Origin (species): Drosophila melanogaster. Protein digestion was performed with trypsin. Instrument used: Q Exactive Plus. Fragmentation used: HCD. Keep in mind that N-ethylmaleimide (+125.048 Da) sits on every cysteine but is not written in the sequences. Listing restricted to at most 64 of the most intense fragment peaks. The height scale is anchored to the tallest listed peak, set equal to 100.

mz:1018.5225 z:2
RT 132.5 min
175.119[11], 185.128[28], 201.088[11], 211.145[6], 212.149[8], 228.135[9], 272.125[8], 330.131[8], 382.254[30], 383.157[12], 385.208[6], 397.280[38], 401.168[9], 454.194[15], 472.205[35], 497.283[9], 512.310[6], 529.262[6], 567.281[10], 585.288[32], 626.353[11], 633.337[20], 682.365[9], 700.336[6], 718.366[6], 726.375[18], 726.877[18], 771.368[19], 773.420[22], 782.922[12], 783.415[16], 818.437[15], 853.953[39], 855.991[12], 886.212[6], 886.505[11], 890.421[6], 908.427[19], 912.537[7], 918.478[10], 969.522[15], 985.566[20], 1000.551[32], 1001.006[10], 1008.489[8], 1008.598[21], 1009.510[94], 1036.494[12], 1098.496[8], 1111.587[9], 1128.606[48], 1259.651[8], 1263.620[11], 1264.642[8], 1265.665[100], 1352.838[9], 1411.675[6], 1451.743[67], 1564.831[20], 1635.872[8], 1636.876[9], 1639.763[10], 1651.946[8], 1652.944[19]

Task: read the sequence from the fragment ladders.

The precursor ion (m/z 1018.5225, charge 2+) has a neutral mass of 2035.030 Da.

y ions in order from the C-terminus, measured from water plus a proton (19.018):
y1 185.128: +166.110 = R(+10.01)
y3 397.280: +212.152 = a gap that may be L/I + V (this step gives no order)
y4 512.310: +115.030 = D
y5 626.353: +114.043 = N
y6 773.420: +147.067 = F
y7 886.505: +113.085 = L/I
y8 1000.551: +114.046 = N
y9 1128.606: +128.055 = Q
y10 1265.665: +137.059 = H
y11 1451.743: +186.078 = W
y12 1564.831: +113.088 = L/I
y13 1635.872: +71.041 = A
Interval from the last y ion to the full peptide (MH+): 400.17 = a gap of unknown composition

b ions in order from the N-terminus, measured from a proton (1.007):
b2 201.088: +200.081 = a gap that may be A + E (this step gives no order)
b3 330.131: +129.043 = E
b4 401.168: +71.037 = A
b5 472.205: +71.037 = A
b6 585.288: +113.083 = L/I
b7 771.368: +186.080 = W
b8 908.427: +137.059 = H
b9 1036.494: +128.067 = Q
b11 1263.620: +227.126 = a gap that may be A + R, or L/I + N, or Q + V (this step gives no order)
b? 1639.763: +376.143 = a gap of unknown composition
Final b -> MH+ less water: 378.26 = a gap of unknown composition

From these steps alone: [200.081]EAALWHQNLFND[212.152]R[+10.0083]. Each L may be isoleucine.

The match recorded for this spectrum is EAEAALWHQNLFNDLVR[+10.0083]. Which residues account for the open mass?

EA accounts for the 200.081 gap (calc. 200.080).
LV accounts for the 212.152 gap (calc. 212.152).
Whole peptide: calculated 2035.015 Da, measured 2035.030.

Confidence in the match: 0.99
Assignments: 185.128 (y1), 201.088 (b2), 228.135 (NL internal), 272.125 (AEA internal), 330.131 (b3), 383.157 (b4-H2O), 385.208 (EAAL internal), 397.280 (y3), 401.168 (b4), 454.194 (b5-H2O), 472.205 (b5), 512.310 (y4), 567.281 (b6-H2O), 585.288 (b6), 626.353 (y5), 633.337 (y10^2), 726.375 (y11^2), 726.877 (y11^2 13C), 771.368 (b7), 773.420 (y6), 782.922 (y12^2), 818.437 (y13^2), 853.953 (y14^2), 886.505 (y7), 890.421 (b8-H2O), 908.427 (b8), 918.478 (y15^2), 1000.551 (y8), 1008.489 (a9), 1009.510 (precursor-H2O^2), 1036.494 (b9), 1111.587 (y9-NH3), 1128.606 (y9), 1263.620 (b11), 1265.665 (y10), 1451.743 (y11), 1564.831 (y12), 1635.872 (y13), 1636.876 (y13 13C), 1639.763 (b14)